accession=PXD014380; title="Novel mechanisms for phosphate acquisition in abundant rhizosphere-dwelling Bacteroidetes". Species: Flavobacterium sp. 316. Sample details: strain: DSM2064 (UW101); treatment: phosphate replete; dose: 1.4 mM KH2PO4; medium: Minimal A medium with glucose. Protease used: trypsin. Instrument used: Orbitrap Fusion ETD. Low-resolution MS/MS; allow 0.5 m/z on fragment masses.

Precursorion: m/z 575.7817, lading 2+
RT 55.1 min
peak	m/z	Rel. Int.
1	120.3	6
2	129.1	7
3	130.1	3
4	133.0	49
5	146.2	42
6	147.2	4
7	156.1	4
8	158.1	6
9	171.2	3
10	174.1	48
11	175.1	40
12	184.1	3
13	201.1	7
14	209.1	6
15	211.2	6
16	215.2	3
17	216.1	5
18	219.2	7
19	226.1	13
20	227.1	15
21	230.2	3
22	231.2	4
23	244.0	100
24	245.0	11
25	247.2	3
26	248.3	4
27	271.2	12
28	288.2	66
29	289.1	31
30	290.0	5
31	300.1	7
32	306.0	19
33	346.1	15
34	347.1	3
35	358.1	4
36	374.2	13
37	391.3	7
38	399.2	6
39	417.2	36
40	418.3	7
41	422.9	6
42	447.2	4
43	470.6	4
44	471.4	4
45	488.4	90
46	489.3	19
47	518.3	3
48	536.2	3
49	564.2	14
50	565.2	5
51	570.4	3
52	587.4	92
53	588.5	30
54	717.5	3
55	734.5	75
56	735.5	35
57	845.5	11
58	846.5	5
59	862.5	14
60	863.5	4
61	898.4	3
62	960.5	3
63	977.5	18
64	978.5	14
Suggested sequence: [Acetyl]-MDQFVAEIR 99%
Molecular formula: C50H79N13O16S
Cleavages seen: 8 of 8
Protein: Microcystin-dependent protein (BB050_03137, A0AAC9D682)
Measured neutral mass: 1149.549 Da
Residues whose order the peaks leave open: none
Annotated peaks: 587.4 y5, 488.4 y4, 734.5 y6, 288.2 y2, 174.1 b1, 146.2 a1, 175.1 y1, 417.2 y3, 735.5 y6 13C, 588.5 y5 13C, 977.5 y8, 978.5 y8 13C, 862.5 y7, 564.2 b4, 271.2 y2-17 or b2-18, 845.5 y7-17 or b7-18, 418.3 y3 13C, 158.1 y1-17, 565.2 b4 13C, 471.4 y4-17, 960.5 y8-17, 570.4 y5-17, 536.2 a4